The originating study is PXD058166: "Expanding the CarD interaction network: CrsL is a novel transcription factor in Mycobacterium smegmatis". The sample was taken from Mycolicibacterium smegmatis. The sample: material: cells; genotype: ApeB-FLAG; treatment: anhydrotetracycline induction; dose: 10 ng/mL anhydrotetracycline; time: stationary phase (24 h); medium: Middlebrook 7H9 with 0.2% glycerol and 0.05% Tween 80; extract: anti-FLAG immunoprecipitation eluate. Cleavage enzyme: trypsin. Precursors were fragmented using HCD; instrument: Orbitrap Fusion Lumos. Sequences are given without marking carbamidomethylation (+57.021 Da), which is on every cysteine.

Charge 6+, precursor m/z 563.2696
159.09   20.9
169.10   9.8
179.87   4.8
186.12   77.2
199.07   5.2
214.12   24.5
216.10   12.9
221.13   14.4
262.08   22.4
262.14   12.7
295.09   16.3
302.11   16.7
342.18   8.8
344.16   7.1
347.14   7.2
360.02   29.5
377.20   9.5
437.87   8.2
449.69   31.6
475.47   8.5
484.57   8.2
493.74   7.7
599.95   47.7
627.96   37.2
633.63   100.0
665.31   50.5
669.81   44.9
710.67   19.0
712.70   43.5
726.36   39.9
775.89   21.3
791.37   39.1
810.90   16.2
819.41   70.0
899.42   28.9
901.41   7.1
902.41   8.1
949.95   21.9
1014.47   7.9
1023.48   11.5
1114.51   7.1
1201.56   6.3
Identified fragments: 377.20 y3, 902.41 y7, 1201.56 y10, 669.81 y11++, 726.36 y12++, 484.57 y12+++, 775.89 y13++, 819.41 y14++, 899.42 y15++, 599.95 y15+++, 949.95 y16++, 633.63 y16+++, 1023.48 y17++, 214.12 b2, 342.18 b3, 493.74 b8++, 665.31 b12++, 810.90 y14-NH3++, 1014.47 y17-H2O++, 186.12 a2, 216.10 internal-NT, 262.08 internal-TC, 344.16 internal-AGNT, 347.14 internal-CSV, 159.09 immonium W
What it could be:
- NVQKSNWEAGNTFTCSVLHEGLHNHHTEK [near certain]
PTMs: only the fixed ones
Molecular formula: C144H216N46O47S
Calculated monoisotopic mass: 3373.5647 Da
Precursor mass error: +2.7 ppm
Backbone bonds with an ion: 13 of 28
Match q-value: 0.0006
Termini: one end was not made by the enzyme
Stretches of unproven order: N1-V2, K4-E8, A9-T12, E20-L22, H23-H26, T27-K29